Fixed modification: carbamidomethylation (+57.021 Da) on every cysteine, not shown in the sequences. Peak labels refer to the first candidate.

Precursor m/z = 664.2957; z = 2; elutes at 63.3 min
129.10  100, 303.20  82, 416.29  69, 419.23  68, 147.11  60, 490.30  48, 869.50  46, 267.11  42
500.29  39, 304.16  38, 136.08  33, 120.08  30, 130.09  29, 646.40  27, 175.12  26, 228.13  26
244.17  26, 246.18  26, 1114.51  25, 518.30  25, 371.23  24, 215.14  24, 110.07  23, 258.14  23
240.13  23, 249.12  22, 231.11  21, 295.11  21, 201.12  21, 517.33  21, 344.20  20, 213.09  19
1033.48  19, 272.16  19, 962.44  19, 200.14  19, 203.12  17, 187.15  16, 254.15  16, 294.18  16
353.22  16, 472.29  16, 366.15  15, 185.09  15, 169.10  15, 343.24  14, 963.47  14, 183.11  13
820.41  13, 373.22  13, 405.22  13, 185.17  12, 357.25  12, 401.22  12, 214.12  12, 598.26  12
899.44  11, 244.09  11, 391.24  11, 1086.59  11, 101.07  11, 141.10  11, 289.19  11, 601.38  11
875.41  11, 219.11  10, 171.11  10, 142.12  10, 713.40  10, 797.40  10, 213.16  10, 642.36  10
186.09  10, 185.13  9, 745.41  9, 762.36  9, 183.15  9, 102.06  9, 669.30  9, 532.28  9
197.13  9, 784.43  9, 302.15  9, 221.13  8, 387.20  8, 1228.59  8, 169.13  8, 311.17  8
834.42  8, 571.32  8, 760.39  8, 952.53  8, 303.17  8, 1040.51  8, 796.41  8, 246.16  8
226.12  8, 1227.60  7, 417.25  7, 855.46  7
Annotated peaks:
y1 +K	147.11
y3 +AA	289.19
y4 +Q	417.25
y5 +D	532.28
y7 +DL	760.39
y8 +D	875.41
y9 +S	962.44
y10 +A	1033.48
b2 +M(ox)F	295.11
b3 +A	366.15
y1-H2O	129.10
y1-NH3	130.09
y2-H2O	200.14
y2-NH3	201.12
y3-NH3	272.16
b2-CH4SO	231.11
b3-CH4SO	302.15
a2	267.11
imm. Q	101.07
imm. F	120.08
Suggested sequence: M(ox)FASDDLDQAAK (99%)
Precursor error: +0.5 ppm; Intensity explained: 25%; Bond coverage: 8 of 11; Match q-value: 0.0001; Protein: Succinate--CoA ligase [ADP-forming] subunit beta, mitochondrial (DPMN_137874, A0A9D4G698); Neutral mass: 1326.577 Da; Residues the ladder does not order: M1-F2, D6-L7

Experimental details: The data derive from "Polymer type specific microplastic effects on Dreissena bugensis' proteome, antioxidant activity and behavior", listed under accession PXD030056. The sample material stems from Dreissena rostriformis bugensis. Conditions of this sample: material: digestive gland. Digestion of the proteins employed trypsin. Acquisition was done on Q Exactive HF-X.